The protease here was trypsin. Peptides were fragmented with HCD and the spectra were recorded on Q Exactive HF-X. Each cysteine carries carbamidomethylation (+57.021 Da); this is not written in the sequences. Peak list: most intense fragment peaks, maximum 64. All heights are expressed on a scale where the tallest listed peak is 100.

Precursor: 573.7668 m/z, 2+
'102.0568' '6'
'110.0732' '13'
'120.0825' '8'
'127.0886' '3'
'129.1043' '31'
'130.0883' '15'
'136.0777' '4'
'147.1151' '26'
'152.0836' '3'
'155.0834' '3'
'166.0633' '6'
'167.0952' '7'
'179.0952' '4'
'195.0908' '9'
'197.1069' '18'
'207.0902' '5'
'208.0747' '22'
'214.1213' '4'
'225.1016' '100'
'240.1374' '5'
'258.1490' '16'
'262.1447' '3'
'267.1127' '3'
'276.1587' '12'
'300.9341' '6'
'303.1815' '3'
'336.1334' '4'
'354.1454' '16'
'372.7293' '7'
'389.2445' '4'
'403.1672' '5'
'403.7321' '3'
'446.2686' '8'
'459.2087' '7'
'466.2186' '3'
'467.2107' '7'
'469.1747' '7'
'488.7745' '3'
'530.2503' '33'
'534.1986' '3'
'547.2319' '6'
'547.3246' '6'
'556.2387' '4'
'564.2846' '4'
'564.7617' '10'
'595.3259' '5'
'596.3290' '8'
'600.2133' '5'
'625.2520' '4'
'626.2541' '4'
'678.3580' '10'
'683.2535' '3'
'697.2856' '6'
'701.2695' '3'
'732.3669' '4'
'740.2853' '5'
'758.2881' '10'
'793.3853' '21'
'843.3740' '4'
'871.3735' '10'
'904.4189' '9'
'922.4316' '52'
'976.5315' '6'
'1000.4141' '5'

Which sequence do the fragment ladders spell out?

Converting the precursor at m/z 573.7668 (2+) to neutral mass gives 1145.519 Da.

Stepping through the y ions from the C-terminus, beginning from water plus a proton (19.018):
y1 147.1151: +128.0973 = K
y2 276.1587: +129.0436 = E
y3 389.2445: +113.0858 = L/I
y4 446.2686: +57.0241 = G
y6 678.3580: +232.0894 = a gap consistent with M + T
y7 793.3853: +115.0273 = D
y8 922.4316: +129.0463 = E
Final y -> MH+: 224.09 = a gap consistent with H + S

The b series goes from the N-terminus, and its starting value is a proton (1.007):
b2 225.1016: +224.0943 = a gap consistent with H + S
b3 354.1454: +129.0438 = E
b4 469.1747: +115.0293 = D
b5 600.2133: +131.0386 = M
b6 701.2695: +101.0562 = T
b7 758.2881: +57.0186 = G
b8 871.3735: +113.0854 = L/I
b9 1000.4141: +129.0406 = E
The whole peptide (MH+ - H2O) lies 128.10 above the last b ion, matching K

So far the sequence reads <224.0943>EDMTGLEK, with masses in place of the unread parts. L stands for leucine or isoleucine, which have the same mass.

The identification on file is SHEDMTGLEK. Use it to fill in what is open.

- SH: calculated 224.091, observed 224.0943
Whole peptide: calculated 1145.502 Da, measured 1145.519.

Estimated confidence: 99%
What each peak is:
Imm-E: 102.06
Imm-H: 110.07
y(1)-H2O: 129.10
y(1)-NH3: 130.09
y(1): 147.12
a(2): 197.11
b(2)-H2O: 207.09
b(2): 225.10
y(2)-H2O: 258.15
internal HE: 267.11
y(2): 276.16
b(3)-H2O: 336.13
b(3): 354.15
y(3): 389.24
y(4): 446.27
b(4): 469.17
y(9)(2+): 530.25
prec-H2O(2+): 564.76
b(5): 600.21
y(6): 678.36
b(6)-H2O: 683.25
b(6): 701.27
b(7): 758.29
y(7): 793.39
a(8): 843.37
b(8): 871.37
y(8)-H2O: 904.42
y(8): 922.43
b(9): 1000.41